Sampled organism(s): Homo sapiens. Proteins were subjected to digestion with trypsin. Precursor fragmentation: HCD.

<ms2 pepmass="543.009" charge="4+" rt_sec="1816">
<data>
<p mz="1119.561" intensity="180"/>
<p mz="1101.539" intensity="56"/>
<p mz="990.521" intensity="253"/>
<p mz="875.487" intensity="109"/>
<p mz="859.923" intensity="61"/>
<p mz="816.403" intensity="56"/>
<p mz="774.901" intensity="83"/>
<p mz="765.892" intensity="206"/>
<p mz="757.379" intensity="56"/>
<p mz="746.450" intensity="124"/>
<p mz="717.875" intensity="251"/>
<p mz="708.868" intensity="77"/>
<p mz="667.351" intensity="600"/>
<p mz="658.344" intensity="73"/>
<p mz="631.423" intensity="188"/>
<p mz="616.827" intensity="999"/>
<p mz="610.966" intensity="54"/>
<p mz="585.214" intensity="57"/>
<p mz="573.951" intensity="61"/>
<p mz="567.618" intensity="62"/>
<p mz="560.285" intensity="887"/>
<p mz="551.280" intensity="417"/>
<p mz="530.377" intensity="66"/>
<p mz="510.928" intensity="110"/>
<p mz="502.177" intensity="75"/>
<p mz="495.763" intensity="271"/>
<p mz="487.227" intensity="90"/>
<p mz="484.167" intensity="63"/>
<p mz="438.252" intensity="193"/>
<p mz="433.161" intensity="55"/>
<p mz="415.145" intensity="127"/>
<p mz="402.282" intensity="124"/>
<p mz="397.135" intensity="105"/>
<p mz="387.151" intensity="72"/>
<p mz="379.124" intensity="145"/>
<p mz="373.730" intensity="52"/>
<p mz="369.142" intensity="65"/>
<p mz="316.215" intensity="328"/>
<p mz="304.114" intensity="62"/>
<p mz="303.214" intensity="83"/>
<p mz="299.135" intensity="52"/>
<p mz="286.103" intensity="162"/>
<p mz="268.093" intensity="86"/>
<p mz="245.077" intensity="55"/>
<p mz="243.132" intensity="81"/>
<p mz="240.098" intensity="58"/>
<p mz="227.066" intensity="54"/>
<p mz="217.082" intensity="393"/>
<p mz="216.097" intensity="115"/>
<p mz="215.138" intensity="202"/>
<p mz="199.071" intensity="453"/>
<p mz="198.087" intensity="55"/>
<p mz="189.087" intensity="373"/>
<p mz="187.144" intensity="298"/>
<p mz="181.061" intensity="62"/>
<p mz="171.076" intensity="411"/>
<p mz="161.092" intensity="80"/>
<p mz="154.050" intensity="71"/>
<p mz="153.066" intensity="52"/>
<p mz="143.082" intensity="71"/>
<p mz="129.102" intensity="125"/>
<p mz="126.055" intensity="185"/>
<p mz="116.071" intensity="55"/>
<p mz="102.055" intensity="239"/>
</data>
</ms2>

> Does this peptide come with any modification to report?
No.

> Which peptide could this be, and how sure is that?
{"ESSESTNTTIEDEDTKVRK": 0.99}

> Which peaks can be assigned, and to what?
303.214 → y2 +RK
402.282 → y3 +V
530.377 → y4 +K
631.423 → y5 +T
316.215 → y5²⁺
746.450 → y6 +D
373.730 → y6²⁺
875.487 → y7 +E
438.252 → y7²⁺
990.521 → y8 +D
495.763 → y8²⁺
1119.561 → y9 +E
560.285 → y9²⁺
616.827 → y10²⁺ +I
667.351 → y11²⁺ +T
717.875 → y12²⁺ +T
774.901 → y13²⁺ +N
217.082 → b2 +ES
304.114 → b3 +S
129.102 → y1-H2O
551.280 → y9-H2O²⁺
658.344 → y11-H2O²⁺
708.868 → y12-H2O²⁺
765.892 → y13-H2O²⁺
859.923 → y15-H2O²⁺
199.071 → b2-H2O
286.103 → b3-H2O
415.145 → b4-H2O
502.177 → b5-H2O
102.055 → a1
189.087 → a2
187.144 → int. TI-CO
198.087 → int. TN-H2O
215.138 → int. TI
216.097 → int. TN
227.066 → int. ED-H2O
243.132 → int. IE
245.077 → int. ED